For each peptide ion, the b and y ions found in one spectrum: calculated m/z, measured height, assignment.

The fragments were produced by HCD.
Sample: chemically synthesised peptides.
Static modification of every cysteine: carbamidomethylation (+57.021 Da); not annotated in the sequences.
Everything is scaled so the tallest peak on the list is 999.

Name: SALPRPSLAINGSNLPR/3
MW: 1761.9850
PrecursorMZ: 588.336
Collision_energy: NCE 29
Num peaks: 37
159.076 152 b2
175.119 33 y1
250.153 4 y4++
272.172 213 y2
311.687 12 b6++
322.180 7 y6++
355.203 17 b7++
369.213 10 b4
379.201 40 y7++
385.256 80 y3
411.745 38 b8++
435.743 37 y8++
447.264 157 b9++
499.299 153 y4
503.806 30 b10++
525.314 33 b5
560.827 20 b11++
586.331 180 y5
589.338 38 b12++
622.367 137 b6
643.352 611 y6
689.875 8 b14++
697.897 15 y13++
709.399 55 b7
746.418 939 b15++
746.423 939 y14++
757.395 978 y7
794.944 91 b16++
802.965 181 y15++
822.483 199 b8
838.484 10 y16++
870.479 114 y8
893.520 999 b9
941.516 26 y9
1006.604 201 b10
1120.647 15 b11
1238.685 9 y12

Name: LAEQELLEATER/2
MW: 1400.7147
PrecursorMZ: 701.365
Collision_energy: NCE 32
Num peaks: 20
175.119 179 y1
185.128 534 b2
304.162 73 y2
314.171 209 b3
359.690 11 y6++
405.209 185 y3
416.232 11 y7++
442.230 71 b4
476.246 511 y4
544.783 15 y9++
571.272 146 b5
605.289 835 y5
684.356 88 b6
718.373 999 y6
797.440 19 b7
831.457 831 y7
960.500 765 y8
1088.558 439 y9
1217.601 295 y10
1288.638 141 y11

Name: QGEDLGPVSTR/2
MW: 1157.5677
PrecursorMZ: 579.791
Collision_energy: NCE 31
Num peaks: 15
175.119 133 y1
186.087 99 b2
276.167 68 y2
280.164 65 y5++
315.130 69 b3
363.199 222 y3
430.157 46 b4
543.241 32 b5
559.320 457 y5
616.341 999 y6
729.425 222 y7
796.384 39 b8
844.452 181 y8
973.495 120 y9
1030.516 103 y10

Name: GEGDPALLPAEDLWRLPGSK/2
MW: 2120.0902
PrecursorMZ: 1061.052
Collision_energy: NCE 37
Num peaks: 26
147.113 18 y1
187.071 108 b2
234.145 24 y2
244.093 42 b3
291.166 20 y3
359.120 131 b4
388.219 184 y4
456.173 24 b5
501.303 46 y5
527.210 124 b6
636.341 11 y11++
640.294 201 b7
657.404 61 y6
684.867 28 y12++
753.378 62 b8
843.484 54 y7
939.510 33 y17++
956.568 298 y8
1071.595 108 y9
1200.637 45 y10
1271.674 65 y11
1368.727 999 y12
1481.811 176 y13
1594.895 56 y14
1665.932 15 y15
1762.985 23 y16

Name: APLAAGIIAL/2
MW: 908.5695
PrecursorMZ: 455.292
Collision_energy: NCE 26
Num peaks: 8
132.102 999 y1
203.139 717 y2
282.181 113 b3
353.218 102 b4
481.277 157 b6
594.361 998 b7
707.445 678 b8
778.482 329 b9

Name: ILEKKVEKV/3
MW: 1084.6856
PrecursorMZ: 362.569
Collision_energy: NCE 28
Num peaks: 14
118.086 69 y1
227.175 74 b2
246.181 161 y2
301.697 19 y5++
365.745 178 y6++
375.224 91 y3
430.266 224 y7++
474.292 101 y4
484.811 15 b8++
486.808 999 y8++
602.387 227 y5
730.482 305 y6
840.519 13 b7
859.525 114 y7

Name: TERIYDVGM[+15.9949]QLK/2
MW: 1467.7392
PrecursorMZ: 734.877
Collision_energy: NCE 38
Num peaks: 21
147.113 341 y1
231.098 78 b2
260.197 252 y2
387.199 145 b3
388.255 48 y3
389.690 37 b6++
439.224 28 b7++
467.735 68 b8++
500.283 50 b4
541.253 30 b9++
592.312 43 y5
663.346 90 b5
691.381 50 y6
778.373 999 b6
806.408 23 y7
877.441 210 b7
934.463 481 b8
969.471 24 y8
1081.498 143 b9
1209.557 65 b10
1322.641 12 b11

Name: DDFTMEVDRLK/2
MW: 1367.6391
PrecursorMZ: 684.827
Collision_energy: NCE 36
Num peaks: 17
147.113 61 y1
231.061 394 b2
260.197 25 y2
378.130 220 b3
416.298 345 y3
445.742 79 y7++
479.177 208 b4
496.266 63 y8++
531.325 220 y4
569.800 38 y9++
630.393 535 y5
739.260 16 b6
759.436 862 y6
890.476 999 y7
991.524 722 y8
1109.457 26 b9
1138.593 99 y9

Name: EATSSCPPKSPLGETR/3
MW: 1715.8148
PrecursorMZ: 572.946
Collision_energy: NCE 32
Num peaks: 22
175.119 27 y1
201.087 72 b2
276.167 129 y2
302.135 9 b3
336.687 77 y6++
380.203 12 y7++
405.209 11 y3
444.251 19 y8++
462.231 130 y4
492.777 118 y9++
541.304 999 y10++
575.315 62 y5
621.319 191 y11++
664.835 271 y12++
672.367 199 y6
708.351 426 y13++
758.875 360 y14++
759.400 360 y7
794.393 54 y15++
887.495 36 y8
984.547 121 y9
1081.600 153 y10

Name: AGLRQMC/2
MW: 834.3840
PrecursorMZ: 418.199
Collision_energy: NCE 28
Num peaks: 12
129.066 99 b2
179.048 999 y1
242.150 19 b3
263.658 17 b5++
310.089 64 y2
354.170 11 y5++
398.251 198 b4
526.310 306 b5
594.249 253 y4
657.350 386 b6
707.333 191 y5
764.354 361 y6

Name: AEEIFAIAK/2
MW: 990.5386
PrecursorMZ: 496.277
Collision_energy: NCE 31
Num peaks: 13
147.113 142 y1
201.087 900 b2
218.150 275 y2
275.173 32 y5++
330.130 274 b3
331.234 177 y3
331.715 48 y6++
402.271 269 y4
549.340 614 y5
661.319 16 b6
662.424 422 y6
791.466 999 y7
920.509 79 y8

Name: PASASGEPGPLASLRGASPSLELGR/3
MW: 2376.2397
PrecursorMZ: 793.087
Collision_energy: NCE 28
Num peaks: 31
169.097 263 b2
175.119 15 y1
232.140 3 y2
256.129 192 b3
327.166 137 b4
345.224 31 y3
414.198 85 b5
471.220 19 b6
571.817 5 y11++
600.262 278 b7
628.359 9 y12++
671.875 24 y13++
696.367 9 b15++
697.315 13 b8
707.394 19 y14++
754.337 8 b9
760.397 9 b17++
771.436 18 y7
803.913 9 b18++
812.462 37 y16++
840.973 39 y17++
858.468 6 y8
889.500 999 y18++
954.021 75 y19++
982.532 233 y20++
986.527 8 y10
1026.048 270 y21++
1035.510 4 b12
1061.566 100 y22++
1105.082 269 y23++
1140.601 73 y24++

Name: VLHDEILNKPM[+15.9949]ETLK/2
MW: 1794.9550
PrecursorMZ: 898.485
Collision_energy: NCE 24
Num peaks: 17
350.219 312 b3
361.245 166 y3
465.246 357 b4
594.288 542 b5
707.372 711 b6
734.375 811 y6
792.409 999 y13++
820.456 495 b7
825.432 371 b14++
848.951 217 y14++
862.470 383 y7
934.499 230 b8
976.513 406 y8
1062.594 424 b9
1089.597 630 y9
1331.724 175 y11
1446.751 195 y12